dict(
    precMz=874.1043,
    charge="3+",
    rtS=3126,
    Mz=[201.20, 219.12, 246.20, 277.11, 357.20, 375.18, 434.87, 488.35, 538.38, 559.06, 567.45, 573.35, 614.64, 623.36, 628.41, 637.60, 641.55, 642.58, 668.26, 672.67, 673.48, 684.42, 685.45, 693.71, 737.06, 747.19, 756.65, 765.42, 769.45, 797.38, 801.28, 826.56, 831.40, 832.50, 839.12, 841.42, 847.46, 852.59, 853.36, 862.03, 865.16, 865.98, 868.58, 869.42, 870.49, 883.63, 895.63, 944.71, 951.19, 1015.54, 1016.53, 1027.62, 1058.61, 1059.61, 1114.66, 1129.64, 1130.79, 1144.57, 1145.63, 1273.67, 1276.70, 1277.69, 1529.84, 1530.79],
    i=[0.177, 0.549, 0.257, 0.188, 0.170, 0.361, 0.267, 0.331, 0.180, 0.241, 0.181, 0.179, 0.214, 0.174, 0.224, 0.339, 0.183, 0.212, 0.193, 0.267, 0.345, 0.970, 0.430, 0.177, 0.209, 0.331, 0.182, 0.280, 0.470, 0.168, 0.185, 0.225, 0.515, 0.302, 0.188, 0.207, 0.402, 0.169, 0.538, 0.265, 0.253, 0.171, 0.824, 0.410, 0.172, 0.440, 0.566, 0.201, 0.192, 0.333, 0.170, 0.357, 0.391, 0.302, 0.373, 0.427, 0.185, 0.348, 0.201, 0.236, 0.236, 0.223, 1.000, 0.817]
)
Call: TGRDPLEVFEEAM(ox)ANIM(ox)PVLEVK - firm, 99%
Modifications: oxidation on M13 and oxidation on M17
Elemental formula: C114H186N28O38S2
Bonds covered: 14 of 22
Source protein: Small ribosomal subunit protein uS7 (rpsG, B8I5N6)
Position in protein: 54-76
Observed mass: 2619.291 Da
Residues whose order the peaks leave open: T1-E7, P18-V19, V22-K23
Assigned peaks:
mz,ion
246.20,y2
375.18,y3
488.35,y4
684.42,y6
831.40,y7
944.71,y8
1058.61,y9
1129.64,y10
1276.70,y11
769.45,b7
434.87,b8^2
1015.54,b9
1144.57,b10
1273.67,b11
637.60,b11^2
672.67,b12^2
839.12,b15^2
895.63,b16^2
357.20,y3-H2O
623.36,b6-NH3
628.41,b11-H2O^2
1114.66,b20-H2O^2
685.45,y6 iso1
832.50,y7 iso1
1016.53,b9 iso1
1059.61,y9 iso1
1130.79,y10 iso1
1145.63,b10 iso1
1277.69,y11 iso1

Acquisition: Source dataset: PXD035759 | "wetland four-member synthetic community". Experimental condition: organism: Ruminiclostridium cellulolyticum + Desulfovibrio vulgaris + Methanospirillum hungatei + Methanosaeta concilii; strain: H10 + Hildenborough + JF-1 + GP6; material: cells (quad-culture cell pellet); medium: modified VM medium with 10 g/L cellulose. The protease here was trypsin. Setup: LTQ Orbitrap Elite, HCD. Fragment tolerance: 0.5 m/z.